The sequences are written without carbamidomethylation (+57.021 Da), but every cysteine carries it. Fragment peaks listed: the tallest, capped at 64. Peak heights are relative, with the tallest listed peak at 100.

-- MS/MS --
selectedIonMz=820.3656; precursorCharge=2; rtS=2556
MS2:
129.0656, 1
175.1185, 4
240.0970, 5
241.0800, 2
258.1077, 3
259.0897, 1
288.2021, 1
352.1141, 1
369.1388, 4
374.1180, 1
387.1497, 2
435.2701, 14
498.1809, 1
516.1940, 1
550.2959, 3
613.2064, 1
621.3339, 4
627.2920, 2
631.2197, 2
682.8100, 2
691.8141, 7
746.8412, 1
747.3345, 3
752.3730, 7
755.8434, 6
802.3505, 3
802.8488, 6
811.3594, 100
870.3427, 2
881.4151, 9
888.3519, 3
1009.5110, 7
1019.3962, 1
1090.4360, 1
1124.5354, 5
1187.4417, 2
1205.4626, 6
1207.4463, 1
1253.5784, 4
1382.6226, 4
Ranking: {"EQEEDKEMADFLR": 0.99}
Modified residues: none; Formula: C68H106N18O27S; Calculated monoisotopic mass: 1638.7196 Da; Precursor error: -1.8 ppm; Bond coverage: 12 of 12; Source protein: bMERB domain-containing protein 1 (BMERB1, Q96MC5); Organism: Homo sapiens; Observed mass: 1638.717 Da
Labelled peaks:
precursor-H2O++: 811.3594
y3: 435.2701
y7: 881.4151
y8: 1009.5110
y6: 752.3730
y11++: 691.8141
y12++: 755.8434
b10: 1205.4626
b2-H2O: 240.0970
y9: 1124.5354
y5: 621.3339
y1: 175.1185
y11: 1382.6226
y10: 1253.5784
b3-H2O: 369.1388
b2: 258.1077
y4: 550.2959
y12-NH3++: 747.3345
b7: 888.3519
b5: 631.2197
y11-H2O++: 682.8100
b3: 387.1497
b7-H2O: 870.3427
b10-H2O: 1187.4417
b2-NH3: 241.0800
y10++: 627.2920
y12-H2O++: 746.8412
y2: 288.2021
b8: 1019.3962
b4-H2O: 498.1809
EED internal: 374.1180
b5-H2O: 613.2064
b4: 516.1940
EE internal: 259.0897
b9: 1090.4360

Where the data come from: In terms of species, the sample is from Homo sapiens. The digesting enzyme was trypsin. Tandem mass spectra were obtained by HCD.